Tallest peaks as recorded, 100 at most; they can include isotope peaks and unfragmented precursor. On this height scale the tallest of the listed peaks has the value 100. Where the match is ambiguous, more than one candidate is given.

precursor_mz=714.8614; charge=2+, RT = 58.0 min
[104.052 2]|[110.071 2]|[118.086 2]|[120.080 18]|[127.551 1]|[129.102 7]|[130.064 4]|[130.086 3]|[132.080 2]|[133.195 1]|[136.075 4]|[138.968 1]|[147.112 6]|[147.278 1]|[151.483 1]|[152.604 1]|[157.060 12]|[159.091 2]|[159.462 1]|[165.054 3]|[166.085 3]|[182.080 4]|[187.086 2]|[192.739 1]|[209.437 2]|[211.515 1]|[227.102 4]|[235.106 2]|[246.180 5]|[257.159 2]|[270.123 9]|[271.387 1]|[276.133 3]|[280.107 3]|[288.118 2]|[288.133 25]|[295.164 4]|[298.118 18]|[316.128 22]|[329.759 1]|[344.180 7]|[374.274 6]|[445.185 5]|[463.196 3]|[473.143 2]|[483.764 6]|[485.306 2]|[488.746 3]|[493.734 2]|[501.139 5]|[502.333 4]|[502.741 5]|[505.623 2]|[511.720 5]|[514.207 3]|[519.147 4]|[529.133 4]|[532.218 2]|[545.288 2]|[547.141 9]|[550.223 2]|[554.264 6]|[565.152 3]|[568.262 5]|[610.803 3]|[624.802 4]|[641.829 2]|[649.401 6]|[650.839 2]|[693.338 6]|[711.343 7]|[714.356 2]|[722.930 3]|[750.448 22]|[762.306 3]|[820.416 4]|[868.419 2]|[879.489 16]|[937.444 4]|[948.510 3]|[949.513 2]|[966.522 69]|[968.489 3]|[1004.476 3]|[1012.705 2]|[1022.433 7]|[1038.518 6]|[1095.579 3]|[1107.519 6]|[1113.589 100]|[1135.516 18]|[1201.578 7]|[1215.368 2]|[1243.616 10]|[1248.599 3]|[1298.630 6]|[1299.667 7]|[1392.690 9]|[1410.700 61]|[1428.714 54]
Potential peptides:
* EWFSETFQKVK, probability 99%
Monoisotopic mass: 1427.7085 Da
Backbone bonds with an ion: 10 of 10
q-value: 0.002
Protein: Apolipoprotein C-I (APOC1, P02654)
Protein positions: 66-76
Fragment assignments:
mz,ion
120.080,F immonium
129.102,y1-H2O
130.086,y1-NH3
147.112,y1
159.091,W immonium
235.106,int. FS
246.180,y2
257.159,int. QK
276.133,int. FQ
288.133,a2
298.118,b2-H2O
316.128,b2
374.274,y3
445.185,b3-H2O
463.196,b3
483.764,y8^2
485.306,y4-NH3
502.333,y4
532.218,b4-H2O
550.223,b4
641.829,y10-NH3^2
649.401,y5
750.448,y6
762.306,b6-H2O
879.489,y7
948.510,y8-H2O
949.513,y8-H2O isotope
966.522,y8
1095.579,y9-H2O
1113.589,y9
1299.667,y10
1428.714,precursor
Probable second peptide in the scan: MPYGSRENSLLY, charge 2, m/z 715.34; its peaks: y1 182.080, y2 295.164, b9 1022.433, y9 1038.518, b10 1135.516, y10 1201.578, b11 1248.599, y11 1298.630

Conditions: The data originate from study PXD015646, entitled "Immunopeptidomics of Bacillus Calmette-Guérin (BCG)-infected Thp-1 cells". The sample: organism: Homo sapiens infected with Mycobacterium bovis BCG; strain: THP-1; material: macrophage-like cells (PMA-differentiated); treatment: infection with BCG-GFP; extract: HLA class I-bound peptides (W6/32 immunoprecipitation); fraction: pooled odd HPLC fractions. No digest: the peptides were measured without adding a protease. Instrument | Orbitrap Fusion Lumos.